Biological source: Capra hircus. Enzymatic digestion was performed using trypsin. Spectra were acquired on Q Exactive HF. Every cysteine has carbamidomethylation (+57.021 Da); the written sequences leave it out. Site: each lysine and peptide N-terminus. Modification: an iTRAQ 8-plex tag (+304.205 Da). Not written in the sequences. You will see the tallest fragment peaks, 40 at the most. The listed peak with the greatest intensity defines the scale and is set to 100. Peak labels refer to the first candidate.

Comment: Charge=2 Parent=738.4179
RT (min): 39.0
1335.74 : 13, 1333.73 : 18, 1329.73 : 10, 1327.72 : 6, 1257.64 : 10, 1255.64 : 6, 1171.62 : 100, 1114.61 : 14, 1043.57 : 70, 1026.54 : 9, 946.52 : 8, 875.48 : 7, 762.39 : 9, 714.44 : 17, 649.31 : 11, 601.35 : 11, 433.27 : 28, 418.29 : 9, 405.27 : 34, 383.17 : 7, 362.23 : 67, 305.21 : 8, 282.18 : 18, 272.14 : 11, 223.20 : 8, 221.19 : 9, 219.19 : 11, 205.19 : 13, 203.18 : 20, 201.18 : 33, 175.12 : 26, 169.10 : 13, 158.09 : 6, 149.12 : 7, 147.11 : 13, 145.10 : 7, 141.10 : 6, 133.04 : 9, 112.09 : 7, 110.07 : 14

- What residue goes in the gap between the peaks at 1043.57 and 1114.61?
  The spacing comes out at 71.04. That corresponds to alanine (A), residue mass 71.04.

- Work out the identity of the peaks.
  112.09 imm R-NH3, 133.04 imm C(cam), 141.10 internal AP-CO, 158.09 y1-NH3, 169.10 internal AP, 175.12 y1, 272.14 y2-NH3, 282.18 internal PAL, 305.21 tag ion, 362.23 b1, 405.27 a2, 433.27 b2, 601.35 b4, 649.31 y5, 714.44 b5, 762.39 y6, 875.48 y7, 946.52 y8, 1026.54 y9-NH3, 1043.57 y9, 1114.61 y10

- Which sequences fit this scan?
  GAPALLTCVNR
Chance of being right: 99%

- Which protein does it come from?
  Ig-like domain-containing protein (A0A8C2RLD3), residues 220 to 230; it is shared, with other genes numbering 1.